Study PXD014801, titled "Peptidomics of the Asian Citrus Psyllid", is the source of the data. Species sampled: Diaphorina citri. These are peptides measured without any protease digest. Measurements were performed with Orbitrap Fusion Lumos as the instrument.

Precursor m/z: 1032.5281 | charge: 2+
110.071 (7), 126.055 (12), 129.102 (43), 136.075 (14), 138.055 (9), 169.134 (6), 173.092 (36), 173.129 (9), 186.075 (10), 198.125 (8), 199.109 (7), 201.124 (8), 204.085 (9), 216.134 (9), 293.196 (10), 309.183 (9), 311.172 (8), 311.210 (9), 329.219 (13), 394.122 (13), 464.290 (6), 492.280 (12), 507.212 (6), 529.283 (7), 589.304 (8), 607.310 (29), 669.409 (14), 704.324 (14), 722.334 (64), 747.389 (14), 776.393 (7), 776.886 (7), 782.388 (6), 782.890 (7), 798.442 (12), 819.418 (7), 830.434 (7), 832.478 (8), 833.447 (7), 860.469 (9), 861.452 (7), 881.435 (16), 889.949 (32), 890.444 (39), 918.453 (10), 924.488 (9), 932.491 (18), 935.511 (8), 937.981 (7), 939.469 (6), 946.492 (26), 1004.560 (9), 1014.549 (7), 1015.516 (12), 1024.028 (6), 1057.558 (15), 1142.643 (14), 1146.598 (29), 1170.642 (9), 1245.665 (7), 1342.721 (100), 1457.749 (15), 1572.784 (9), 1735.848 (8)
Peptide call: KSIYDDPVNPHERINIPG (near certain)
Mods: none
Chemical formula: C91H142N26O29
Bonds covered: 13 of 17
From protein: Uncharacterized protein LOC103524647 isoform X1 (LOC103524647, A0A1S3DUM4)
Protein's organism: Diaphorina citri
Residues the ladder does not order: K1-S2, N9-P10, I14-N15, P17-G18
Ions assigned:
173.092,y2
669.409,y6
798.442,y7
935.511,y8
1146.598,y10
1245.665,y11
1342.721,y12
1457.749,y13
1572.784,y14
1735.848,y15
216.134,b2
329.219,b3
492.280,b4
607.310,b5
722.334,b6
918.453,b8
776.393,b13(2+)
889.949,b15(2+)
946.492,b16(2+)
1014.549,y9-H2O
1015.516,y9-NH3
198.125,b2-H2O
199.109,b2-NH3
311.210,b3-H2O
589.304,b5-H2O
704.324,b6-H2O
881.435,b15-NH3(2+)
937.981,b16-NH3(2+)
464.290,a4
1024.028,parent-NH3(2+)
173.129,internal-SI-CO
201.124,internal-SI
311.172,internal-PVN
394.122,internal-YDD
507.212,internal-IYDD
747.389,internal-PHERIN
110.071,imm. H
136.075,imm. Y
890.444,b15(2+) 13C